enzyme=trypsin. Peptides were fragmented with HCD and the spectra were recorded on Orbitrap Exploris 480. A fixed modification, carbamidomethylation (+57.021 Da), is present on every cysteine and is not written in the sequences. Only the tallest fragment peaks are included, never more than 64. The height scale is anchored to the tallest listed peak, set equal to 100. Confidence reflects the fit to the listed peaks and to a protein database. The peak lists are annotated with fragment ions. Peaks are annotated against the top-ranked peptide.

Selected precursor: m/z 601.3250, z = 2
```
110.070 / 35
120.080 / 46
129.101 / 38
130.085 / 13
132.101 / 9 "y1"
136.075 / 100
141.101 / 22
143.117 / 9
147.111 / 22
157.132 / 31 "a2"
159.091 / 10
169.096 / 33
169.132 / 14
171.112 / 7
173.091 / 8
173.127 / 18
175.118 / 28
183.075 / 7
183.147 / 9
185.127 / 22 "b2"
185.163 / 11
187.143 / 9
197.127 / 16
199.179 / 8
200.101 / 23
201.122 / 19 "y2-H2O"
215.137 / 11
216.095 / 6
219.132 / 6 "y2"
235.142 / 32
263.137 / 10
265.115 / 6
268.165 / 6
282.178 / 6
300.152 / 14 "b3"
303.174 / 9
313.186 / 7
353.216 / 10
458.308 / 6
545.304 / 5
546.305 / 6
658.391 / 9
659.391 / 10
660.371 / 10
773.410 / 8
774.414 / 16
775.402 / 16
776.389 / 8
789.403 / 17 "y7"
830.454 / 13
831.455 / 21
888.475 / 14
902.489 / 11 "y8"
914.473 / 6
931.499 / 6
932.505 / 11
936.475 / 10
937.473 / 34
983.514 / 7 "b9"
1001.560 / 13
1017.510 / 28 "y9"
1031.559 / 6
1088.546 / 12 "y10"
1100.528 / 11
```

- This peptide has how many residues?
  Length: 11 residues.

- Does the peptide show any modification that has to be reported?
  No, none to report.

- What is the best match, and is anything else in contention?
  LADIGRVEESL
P(correct): 0.99
Next best: none